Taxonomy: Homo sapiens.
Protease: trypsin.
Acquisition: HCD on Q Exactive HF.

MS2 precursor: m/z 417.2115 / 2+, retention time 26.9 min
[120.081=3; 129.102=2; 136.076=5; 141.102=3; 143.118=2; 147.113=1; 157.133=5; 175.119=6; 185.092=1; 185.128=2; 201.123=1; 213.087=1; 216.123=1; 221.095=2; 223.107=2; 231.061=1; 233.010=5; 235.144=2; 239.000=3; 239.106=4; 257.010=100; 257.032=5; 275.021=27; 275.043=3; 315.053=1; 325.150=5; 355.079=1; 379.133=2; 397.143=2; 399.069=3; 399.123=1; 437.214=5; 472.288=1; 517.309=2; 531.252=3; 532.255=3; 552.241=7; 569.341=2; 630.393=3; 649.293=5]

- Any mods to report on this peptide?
  No, nothing to report.

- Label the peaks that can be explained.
  - y1 +R, 175.119
- y3 +FD, 437.214
- y4 +D, 552.241
- y5 +P, 649.293
- y5 2+, 325.150
- b2 +LA, 185.128
- a2, 157.133
- imm. F, 120.081

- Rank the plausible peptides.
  {"LAPDFDR": "probable, 90%"}

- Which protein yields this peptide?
  Very-long-chain (3R)-3-hydroxyacyl-CoA dehydratase 3 (HACD3, Q9P035), residues 103 to 109.

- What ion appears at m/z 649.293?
  The signal at m/z 649.293 is annotated y5: the last 5 residues (PDFDR), charge 1+.

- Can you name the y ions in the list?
  y1, y3, y4 and y5.

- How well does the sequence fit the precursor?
  Theoretical m/z 417.2112; mass error +0.6 ppm.